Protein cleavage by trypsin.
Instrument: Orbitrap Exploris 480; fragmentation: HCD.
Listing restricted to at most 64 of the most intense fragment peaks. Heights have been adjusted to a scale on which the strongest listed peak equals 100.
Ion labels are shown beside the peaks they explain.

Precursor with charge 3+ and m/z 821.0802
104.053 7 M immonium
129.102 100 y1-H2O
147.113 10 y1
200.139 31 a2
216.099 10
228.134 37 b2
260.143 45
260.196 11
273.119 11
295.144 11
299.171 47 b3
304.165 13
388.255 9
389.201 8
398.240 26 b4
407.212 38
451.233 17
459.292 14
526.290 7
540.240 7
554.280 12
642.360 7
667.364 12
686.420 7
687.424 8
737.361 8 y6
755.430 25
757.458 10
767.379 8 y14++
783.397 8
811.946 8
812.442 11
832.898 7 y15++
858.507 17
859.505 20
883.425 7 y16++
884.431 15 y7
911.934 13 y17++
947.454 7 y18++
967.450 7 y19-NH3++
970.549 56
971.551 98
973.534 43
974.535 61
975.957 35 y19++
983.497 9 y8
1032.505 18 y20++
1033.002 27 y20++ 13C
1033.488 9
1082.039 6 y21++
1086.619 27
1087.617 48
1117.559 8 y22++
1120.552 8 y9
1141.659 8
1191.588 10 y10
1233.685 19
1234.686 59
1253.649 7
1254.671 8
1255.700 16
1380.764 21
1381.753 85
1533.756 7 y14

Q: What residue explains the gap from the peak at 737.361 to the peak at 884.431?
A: The difference is 147.070, which corresponds to phenylalanine (F), residue mass 147.068.

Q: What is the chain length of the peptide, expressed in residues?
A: The peptide is 24 residues long.

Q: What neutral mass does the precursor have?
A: By the relation M = (m/z − 1.00728) × 3, M is 2460.219 Da.

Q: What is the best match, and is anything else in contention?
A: NIAVIGAGTMGN(+0.98)GIAHVFAQNNYK
Posterior probability: 95%

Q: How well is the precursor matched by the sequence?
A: Compared with the calculated m/z (821.0813), the error amounts to -1.3 ppm.

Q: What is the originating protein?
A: 3-hydroxybutyryl-CoA dehydrogenase (Celly_3277, F0RF77, Cellulophaga lytica), residues 3 to 26.

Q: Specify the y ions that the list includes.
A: y1, y6, y7, y8, y9, y10, y14, y15, y16, y17, y18, y19, y20, y21 and y22.